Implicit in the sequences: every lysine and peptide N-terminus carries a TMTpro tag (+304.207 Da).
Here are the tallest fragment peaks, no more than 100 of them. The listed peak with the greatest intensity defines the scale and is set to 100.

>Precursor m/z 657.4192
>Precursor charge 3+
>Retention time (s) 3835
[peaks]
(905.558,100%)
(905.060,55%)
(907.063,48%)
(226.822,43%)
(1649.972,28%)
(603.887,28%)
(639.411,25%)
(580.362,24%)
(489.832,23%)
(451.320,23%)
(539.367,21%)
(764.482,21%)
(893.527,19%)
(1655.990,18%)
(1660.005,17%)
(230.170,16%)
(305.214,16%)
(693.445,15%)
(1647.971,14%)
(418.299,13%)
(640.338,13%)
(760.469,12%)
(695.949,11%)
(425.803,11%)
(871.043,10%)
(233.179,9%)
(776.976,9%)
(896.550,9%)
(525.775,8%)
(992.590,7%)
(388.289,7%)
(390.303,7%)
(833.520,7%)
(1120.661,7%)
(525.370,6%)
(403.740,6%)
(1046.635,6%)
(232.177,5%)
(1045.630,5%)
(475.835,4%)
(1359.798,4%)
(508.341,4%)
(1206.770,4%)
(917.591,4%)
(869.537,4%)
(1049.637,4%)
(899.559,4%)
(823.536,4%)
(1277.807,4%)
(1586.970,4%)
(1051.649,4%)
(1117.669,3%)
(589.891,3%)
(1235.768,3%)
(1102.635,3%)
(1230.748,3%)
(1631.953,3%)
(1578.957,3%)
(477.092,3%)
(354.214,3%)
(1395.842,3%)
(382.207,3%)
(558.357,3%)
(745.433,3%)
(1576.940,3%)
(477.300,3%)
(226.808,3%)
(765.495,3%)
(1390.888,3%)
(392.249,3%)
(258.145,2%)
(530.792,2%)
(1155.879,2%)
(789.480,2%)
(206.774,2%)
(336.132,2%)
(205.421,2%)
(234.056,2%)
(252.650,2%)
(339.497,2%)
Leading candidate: LKQVEALEK - 99%
PTMs: only the fixed ones | Explained intensity: 36% | Cleavages seen: 8 of 8 | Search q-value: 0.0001
Labelled peaks:
- 451.320: y1
- 580.362: y2
- 693.445: y3
- 764.482: y4
- 893.527: y5
- 992.590: y6
- 1120.661: y7
- 776.976: y8^2
- 418.299: b1
- 425.803: b2^2
- 489.832: b3^2
- 539.367: b4^2
- 1206.770: b5
- 603.887: b5^2
- 1277.807: b6
- 639.411: b6^2
- 1390.888: b7
- 695.949: b7^2
- 760.469: b8^2
- 1102.635: y7-18
- 390.303: a1
- 789.480: internal-KQVE
- 305.214: cleaved tag

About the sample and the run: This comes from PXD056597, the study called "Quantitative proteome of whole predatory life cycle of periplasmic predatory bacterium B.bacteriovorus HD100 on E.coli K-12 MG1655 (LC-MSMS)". Sample species: Bdellovibrio bacteriovorus HD100. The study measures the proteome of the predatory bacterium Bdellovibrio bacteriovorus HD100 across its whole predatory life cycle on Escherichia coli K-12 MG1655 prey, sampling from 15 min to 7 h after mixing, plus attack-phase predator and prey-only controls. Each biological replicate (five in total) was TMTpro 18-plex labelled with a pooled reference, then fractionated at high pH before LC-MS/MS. Sample conditions: strain: HD100 and K-12 MG1655; material: cell pellet; genotype: wild type; medium: Ca/HEPES buffer. Protease for the digest: trypsin. Source instrument: Orbitrap Fusion Lumos.